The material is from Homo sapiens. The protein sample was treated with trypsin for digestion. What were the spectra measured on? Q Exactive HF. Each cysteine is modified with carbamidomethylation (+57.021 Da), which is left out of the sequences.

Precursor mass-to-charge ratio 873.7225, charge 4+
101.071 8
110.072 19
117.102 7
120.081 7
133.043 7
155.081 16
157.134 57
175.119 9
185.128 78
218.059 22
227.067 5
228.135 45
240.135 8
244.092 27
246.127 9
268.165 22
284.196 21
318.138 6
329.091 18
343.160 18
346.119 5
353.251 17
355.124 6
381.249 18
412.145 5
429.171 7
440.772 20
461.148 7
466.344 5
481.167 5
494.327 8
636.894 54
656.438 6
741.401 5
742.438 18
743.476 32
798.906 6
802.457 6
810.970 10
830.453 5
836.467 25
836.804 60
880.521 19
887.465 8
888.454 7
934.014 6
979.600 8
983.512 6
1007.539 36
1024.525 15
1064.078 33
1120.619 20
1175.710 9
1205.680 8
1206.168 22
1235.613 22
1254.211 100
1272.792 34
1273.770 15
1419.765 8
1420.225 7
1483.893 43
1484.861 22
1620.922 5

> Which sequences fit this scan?
AIVQDQGCLPGLILFMDHPNPPVVHSALLALR (prob. 99%)

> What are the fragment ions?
{"101.07": "immonium Q", "110.07": "immonium H", "120.08": "immonium F", "133.04": "immonium C(cam)", "155.08": "int PG", "157.13": "a2", "175.12": "y1", "185.13": "b2", "218.06": "int GC", "228.14": "int VQ", "244.09": "int QD", "268.17": "int LPG", "284.20": "b3", "343.16": "int VQD", "346.12": "int QGC", "381.25": "int LPGL", "429.17": "int QDQG", "440.77": "y8 2+", "461.15": "int DQGC", "636.89": "y12 2+", "656.44": "y6", "742.44": "y14 2+", "743.48": "y7", "802.46": "y15-NH3 2+", "810.97": "y15 2+", "836.47": "y23 3+", "836.80": "y23 3+ 13C", "880.52": "y8", "934.01": "y17 2+", "979.60": "y9", "1007.54": "y18 2+", "1064.08": "y19 2+", "1120.62": "y20 2+", "1175.71": "y11", "1205.68": "y22 2+", "1235.61": "b12-NH3", "1254.21": "y23 2+", "1272.79": "y12", "1483.89": "y14", "1620.92": "y15"}

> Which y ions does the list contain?
y1, y6, y7, y8, y9, y11, y12, y14, y15, y17, y18, y19, y20, y22 and y23.

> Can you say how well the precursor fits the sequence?
We calculate m/z 873.7218, so the error is +0.8 ppm.